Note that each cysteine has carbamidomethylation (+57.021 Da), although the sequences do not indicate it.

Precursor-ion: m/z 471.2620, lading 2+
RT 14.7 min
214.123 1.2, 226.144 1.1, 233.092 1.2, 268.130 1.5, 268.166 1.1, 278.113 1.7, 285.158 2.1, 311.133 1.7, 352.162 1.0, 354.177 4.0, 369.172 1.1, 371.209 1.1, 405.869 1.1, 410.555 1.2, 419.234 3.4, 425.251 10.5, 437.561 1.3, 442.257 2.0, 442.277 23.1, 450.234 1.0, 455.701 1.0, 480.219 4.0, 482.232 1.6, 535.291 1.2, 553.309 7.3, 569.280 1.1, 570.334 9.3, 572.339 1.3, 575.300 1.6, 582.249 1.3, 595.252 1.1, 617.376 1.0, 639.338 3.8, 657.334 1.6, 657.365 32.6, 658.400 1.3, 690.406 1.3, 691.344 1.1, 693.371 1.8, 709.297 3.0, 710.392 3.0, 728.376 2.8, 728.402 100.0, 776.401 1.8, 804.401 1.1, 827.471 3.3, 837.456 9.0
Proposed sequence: NVASQPGLR
Estimated confidence: confident
PTMs: none; Formula: C39H68N14O13; Theoretical neutral mass: 940.5090 Da; Share of listed intensity explained: 76%; Bonds covered: 5 of 8; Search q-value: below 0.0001; Protein: Myo-inositol 2-dehydrogenase IdhA (idhA, A0A0H3C7V9); Residues the ladder does not order: P6-R9
Matched peaks:
214.123 1.2 ?, 226.144 1.1 ?, 233.092 1.2 ?, 268.130 1.5 b3-NH3, 268.166 1.1 int(PGL), 278.113 1.7 ?, 285.158 2.1 b3, 311.133 1.7 ?, 352.162 1.0 ?, 354.177 4.0 b4-H2O, 369.172 1.1 ?, 371.209 1.1 ?, 405.869 1.1 ?, 410.555 1.2 ?, 419.234 3.4 ?, 425.251 10.5 y4-NH3, 437.561 1.3 ?, 442.257 2.0 ?, 442.277 23.1 y4, 450.234 1.0 ?, 455.701 1.0 ?, 480.219 4.0 ?, 482.232 1.6 b5-H2O, 535.291 1.2 ?, 553.309 7.3 y5-NH3, 569.280 1.1 ?, 570.334 9.3 y5, 572.339 1.3 ?, 575.300 1.6 ?, 582.249 1.3 ?, 595.252 1.1 ?, 617.376 1.0 ?, 639.338 3.8 ?, 657.334 1.6 ?, 657.365 32.6 y6, 658.400 1.3 ?, 690.406 1.3 ?, 691.344 1.1 ?, 693.371 1.8 ?, 709.297 3.0 ?, 710.392 3.0 y7-H2O, 728.376 2.8 ?, 728.402 100.0 y7, 776.401 1.8 ?, 804.401 1.1 ?, 827.471 3.3 y8, 837.456 9.0 ?

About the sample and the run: organism=Caulobacter vibrioides NA1000. Recorded for this sample: strain: NA1000; medium: PYE. Proteolysis: trypsin. The spectra were recorded on timsTOF Pro.